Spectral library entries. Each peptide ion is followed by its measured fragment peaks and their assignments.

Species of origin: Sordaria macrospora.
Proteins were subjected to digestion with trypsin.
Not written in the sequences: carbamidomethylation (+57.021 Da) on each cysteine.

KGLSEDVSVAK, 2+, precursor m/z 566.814
[78.88, 10]  [82.51, 14]  [82.64, 12]  [82.65, 13]  [84.04, 39](imm. E-H2O)  [84.08, 916](imm. K-NH3)
[86.10, 262](imm. L/I)  [88.04, 11](imm. D)  [90.90, 11]  [101.11, 125](a1+)  [102.06, 62](imm. E)  [110.07, 72]
[126.42, 13]  [126.44, 25]  [126.45, 11]  [129.10, 999](y1-H2O+)  [130.05, 18]  [130.09, 215](y1-NH3+)
[136.08, 16]  [141.10, 27]  [147.11, 422](y1+)  [159.08, 21]  [168.11, 20](b2-H2O+)  [169.10, 79](b2-NH3+)
[171.11, 17](GL internal)  [173.13, 14]  [175.12, 46]  [185.09, 15]  [186.12, 69](b2+)  [197.13, 14]
[197.17, 33]  [198.67, 19]  [198.69, 19]  [199.07, 15](SE-H2O internal)  [200.14, 129](y2-H2O+)  [201.12, 30](y2-NH3+)
[213.09, 18]  [215.14, 121]  [217.08, 13](SE internal)  [218.15, 566](y2+)  [226.12, 13]  [257.34, 13]
[258.15, 14](b5++)  [272.17, 22]  [281.20, 44](b3-H2O+)  [282.18, 18](b3-NH3+)  [299.21, 58](b3+)  [317.22, 80](y3+)
[326.17, 50]  [332.11, 50](SED internal)  [368.23, 22](b4-H2O+)  [386.24, 21](b4+)  [399.71, 48](b8-H2O++)  [404.25, 131](y4+)
[408.71, 21](b8++)  [431.18, 17](SEDV internal)  [457.73, 19]  [500.20, 33]  [503.32, 210](y5+)  [515.29, 18](b5+)
[558.31, 69](precursor-NH3++)  [583.27, 22]  [606.71, 17]  [618.34, 56](y6+)  [630.31, 158](b6+)  [647.34, 26]
[660.35, 25]  [701.37, 18]  [712.35, 32](b7-NH3+)  [729.38, 134](b7+)  [747.39, 66](y7+)  [777.38, 22]
[781.36, 30]  [789.30, 100]  [798.39, 215](b8-H2O+)  [816.41, 279](b8+)  [828.43, 18]  [834.42, 324](y8+)
[887.47, 81]  [897.46, 105](b9-H2O+)  [915.47, 268](b9+)  [918.34, 120]  [947.51, 141](y9+)  [968.50, 53](b10-H2O+)
[986.51, 164](b10+)  [1004.53, 543](y10+)  [1114.60, 232]
Confidence: high

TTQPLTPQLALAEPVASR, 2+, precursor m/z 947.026
[183.15, 30](PL-CO internal)  [185.09, 60](b2-H2O+)  [187.14, 10](LT-CO internal)  [203.10, 14](b2+)  [211.14, 61](PL internal)  [215.14, 14](LT internal)
[226.12, 34](QP internal)  [294.18, 44](PLT-H2O internal)  [312.19, 98](PLT internal)  [313.15, 58](b3-H2O+)  [331.16, 19](b3+)  [333.19, 18](y3+)
[339.20, 38](QPL internal)  [395.23, 16]  [410.24, 16]  [422.24, 17]  [423.22, 23]  [428.21, 19](b4+)
[440.25, 15](TQPL internal)  [496.28, 14]  [529.31, 140](y5+)  [531.31, 12]  [541.30, 16](b5+)  [589.30, 12]
[594.37, 10]  [606.32, 37]  [624.34, 55](b6-H2O+)  [626.36, 53](y12++)  [642.34, 49](b6+)  [650.39, 11](PLTPQL internal)
[658.35, 50](y6+)  [667.87, 10](y13-H2O++)  [676.88, 15](y13++)  [721.42, 10]  [723.41, 15]  [729.39, 77](y7+)
[772.94, 25](y15-H2O++)  [781.95, 55](y15++)  [836.98, 44](y16-H2O++)  [842.47, 94](y8+)  [913.51, 129](y9+)  [1026.60, 75](y10+)
[1154.65, 28](y11+)  [1234.67, 16](y12-NH3+)  [1251.71, 999](y12+)  [1308.71, 13]  [1352.75, 190](y13+)  [1465.83, 37](y14+)
[1562.89, 308](y15+)
Confidence: high

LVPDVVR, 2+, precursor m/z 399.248
[70.07, 440](imm. P)  [72.08, 234](imm. V)  [86.10, 520](imm. L/I)  [87.31, 13]  [126.46, 15]  [126.48, 13]
[175.12, 138](y1+)  [185.09, 63](PD-CO internal)  [185.16, 973](a2+)  [213.09, 130](PD internal)  [213.16, 261](b2+)  [215.11, 11]
[274.19, 62](y2+)  [284.16, 22](y5-H2O++)  [293.17, 931](y5++)  [301.79, 34]  [312.15, 83](VPD internal)  [336.91, 12]
[373.26, 435](y3+)  [488.28, 479](y4+)  [568.31, 17](y5-NH3+)  [585.34, 999](y5+)
Confidence: high

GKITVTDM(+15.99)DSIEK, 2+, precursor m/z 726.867
[110.07, 15]  [126.45, 10]  [126.47, 16]  [126.48, 13]  [129.10, 803](y1-H2O+)  [130.09, 52](y1-NH3+)
[139.09, 15]  [141.10, 50]  [147.11, 121](y1+)  [151.09, 14]  [168.11, 17](b2-H2O+)  [169.10, 94](b2-NH3+)
[173.13, 36](TV-CO internal)  [175.12, 19]  [185.13, 16]  [186.12, 999](b2+)  [187.14, 21](IT-CO internal)  [197.13, 16](IT-H2O internal)
[197.17, 58]  [199.09, 26]  [201.12, 45](TV internal)  [215.14, 55](IT internal)  [240.13, 23]  [241.15, 39]
[252.13, 21]  [254.19, 20]  [258.14, 120](y2-H2O+)  [263.07, 28](DM(+15.99) internal)  [269.16, 55]  [270.18, 59]
[271.21, 74](a3+)  [276.16, 110](y2+)  [281.20, 377](b3-H2O+)  [282.18, 61](b3-NH3+)  [285.19, 11]  [287.17, 22]
[296.20, 23]  [299.21, 465](b3+)  [301.79, 12]  [323.21, 17]  [351.20, 73]  [371.23, 44](y3-H2O+)
[372.26, 50](a4+)  [378.09, 12](DM(+15.99)D internal)  [382.24, 65](b4-H2O+)  [383.23, 14](b4-NH3+)  [386.24, 31]  [389.24, 27](y3+)
[398.28, 10]  [400.26, 129](b4+)  [417.19, 10]  [427.08, 10]  [445.18, 11]  [464.29, 24]
[470.30, 16]  [471.33, 70](a5+)  [476.27, 201](y4+)  [479.15, 20](TDM(+15.99)D internal)  [481.31, 99](b5-H2O+)  [499.32, 169](b5+)
[566.17, 12]  [578.22, 17]  [582.36, 19](b6-H2O+)  [591.29, 56](y5+)  [600.37, 15](b6+)  [661.25, 42]
[673.34, 15]  [674.33, 97](y6-CH4SO+)  [679.26, 23]  [694.87, 89](precursor-CH4SO++)  [715.39, 29](b7+)  [717.86, 17](precursor-H2O++)
[738.33, 140](y6+)  [748.27, 14]  [789.36, 83](y7-CH4SO+)  [843.37, 18]  [853.36, 147](y7+)  [861.36, 30]
[877.40, 17]  [890.41, 385](y8-CH4SO+)  [936.39, 25](y8-H2O+)  [948.44, 14]  [954.40, 683](y8+)  [977.45, 45](b9+)
[989.48, 225](y9-CH4SO+)  [1035.45, 16]  [1046.48, 37](b10-H2O+)  [1053.48, 344](y9+)  [1064.50, 18](b10+)  [1072.51, 16]
[1090.27, 11]  [1090.52, 527](y10-CH4SO+)  [1113.59, 22]  [1136.52, 33](y10-H2O+)  [1154.53, 839](y10+)  [1203.61, 239](y11-CH4SO+)
[1267.61, 351](y11+)  [1306.61, 50](b12+)
Confidence: high

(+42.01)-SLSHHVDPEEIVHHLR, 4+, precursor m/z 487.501
[136.08, 84]  [147.11, 42]  [159.09, 29]  [173.13, 121](LS-CO internal)  [175.12, 211](y1+)  [197.10, 28](SH-CO internal)
[197.13, 30]  [198.52, 46]  [198.54, 17]  [199.11, 98](PE-CO internal)  [201.12, 30](LS internal)  [208.07, 21]
[209.14, 102](HV-CO internal)  [213.09, 20](DP internal)  [213.13, 59](y3++)  [215.14, 69](a2+)  [225.10, 243](SH internal)  [225.12, 115](b2-H2O+)
[227.10, 171](PE internal)  [233.16, 82]  [237.13, 124](HV internal)  [243.13, 47](b2+)  [247.13, 21](HH-CO internal)  [249.16, 17]
[258.10, 31]  [258.13, 29]  [261.16, 17]  [275.12, 110](HH internal)  [288.20, 188](y2+)  [288.63, 27]
[334.15, 79]  [338.18, 31](LSH internal)  [344.15, 75](SHH-H2O internal)  [352.16, 203](HVD internal)  [356.14, 216](PEE internal)  [360.20, 17]
[362.16, 81](SHH internal)  [377.54, 41]  [387.74, 48](y6++)  [391.68, 16]  [425.26, 539](y3+)  [447.24, 27]
[449.21, 33](b4-H2O+)  [452.76, 15]  [455.22, 22]  [455.49, 16]  [461.23, 20]  [467.22, 59](b4+)
[469.23, 48](PEEI internal)  [475.24, 72](LSHH internal)  [483.25, 15](precursor-NH3++++)  [489.22, 110](HHVD internal)  [494.26, 24](y12+++)  [494.59, 103]
[508.27, 18](y8-NH3++)  [540.28, 108]  [541.21, 19]  [545.29, 20](y4-NH3+)  [546.31, 18]  [556.79, 20](y9-NH3++)
[557.61, 21]  [562.32, 999](y4+)  [565.81, 107]  [568.96, 30](y14+++)  [569.29, 104]  [576.25, 268]
[587.27, 40](b10++)  [587.76, 59]  [604.28, 157](b5+)  [606.99, 23]  [622.83, 40](y10++)  [623.32, 88]
[661.39, 501](y5+)  [677.85, 18]  [684.34, 25](b12-H2O++)  [689.33, 166]  [705.36, 19](PEEIVH internal)  [731.46, 27]
[740.88, 97](y12++)  [741.39, 190]  [774.48, 118](y6+)  [775.47, 55]  [811.41, 32]  [818.37, 379](b7+)
[903.52, 269](y7+)  [931.39, 41]  [942.45, 24]  [943.46, 70]  [1032.54, 107]  [1032.56, 52](y8+)
[1044.46, 228](b9+)  [1093.60, 71]  [1129.62, 861](y9+)  [1130.60, 109]  [1157.53, 20]  [1173.52, 21](b10+)
[1174.49, 28]  [1244.63, 30](y10+)  [1245.62, 88]  [1343.69, 74](y11+)
Confidence: high

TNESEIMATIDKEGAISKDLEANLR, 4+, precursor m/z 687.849
[189.09, 35](ES-CO internal)  [197.13, 15]  [198.09, 23](b2-H2O+)  [199.07, 145](b2-NH3+)  [201.12, 17](IS internal)  [203.09, 18](MA internal)
[216.10, 385](b2+)  [216.13, 49](SK internal)  [217.08, 132](ES internal)  [226.08, 19](NE-H2O internal)  [226.12, 16]  [243.13, 47](EI internal)
[244.09, 63](NE internal)  [244.13, 16](DK internal)  [300.12, 15]  [304.13, 34](MAT internal)  [310.10, 19]  [327.13, 14](b3-H2O+)
[328.11, 170](b3-NH3+)  [330.16, 104](SEI internal)  [345.14, 89](b3+)  [346.12, 75](ESE internal)  [351.13, 18]  [369.14, 24]
[374.17, 14](EIM internal)  [379.12, 14]  [387.15, 52]  [397.14, 91]  [399.21, 20]  [402.25, 13](y3+)
[413.20, 18]  [415.15, 14](b4-NH3+)  [429.27, 85]  [433.27, 61]  [441.20, 42]  [459.20, 18](ESEI internal)
[473.28, 145](y4+)  [479.77, 45](y8++)  [489.26, 41]  [499.28, 16]  [501.23, 13]  [508.17, 14]
[514.24, 20]  [523.28, 53](y9++)  [526.18, 56]  [528.24, 13]  [532.24, 20]  [544.19, 24](b5-NH3+)
[553.63, 14](y15+++)  [579.83, 33](y10++)  [602.33, 132](y5+)  [614.31, 50]  [615.33, 13]  [633.29, 15]
[644.35, 19]  [658.33, 13]  [715.41, 261](y6+)  [767.40, 58]  [773.07, 19](y21+++)  [773.41, 68]
[786.40, 28]  [789.37, 17]  [796.42, 13]  [802.08, 52](y22+++)  [802.42, 118](y22+++ 13C)  [829.94, 135](y15++)
[830.44, 566](y7+)  [839.09, 22]  [839.42, 60]  [845.43, 114]  [856.46, 14]  [877.44, 17]
[902.46, 19]  [938.00, 25]  [958.52, 72](y8+)  [963.51, 26](y18-H2O++)  [1027.54, 16](y9-H2O+)  [1029.04, 35](y19-H2O++)
[1029.52, 38](y19-NH3++)  [1030.51, 42]  [1039.03, 41]  [1043.54, 15]  [1045.56, 355](y9+)  [1094.57, 29](y20++)
[1095.09, 89]  [1158.63, 97](y10+)  [1229.67, 22](y11+)  [1286.69, 257](y12+)  [1415.73, 212](y13+)  [1543.84, 204](y14+)
[1614.54, 16]  [1659.85, 17]  [1771.95, 184](y16+)  [1872.98, 51]  [1873.01, 439](y17+)  [1905.83, 16]
[1943.03, 121]  [1944.04, 719](y18+)  [2075.08, 999](y19+)  [2188.17, 218](y20+)
Confidence: high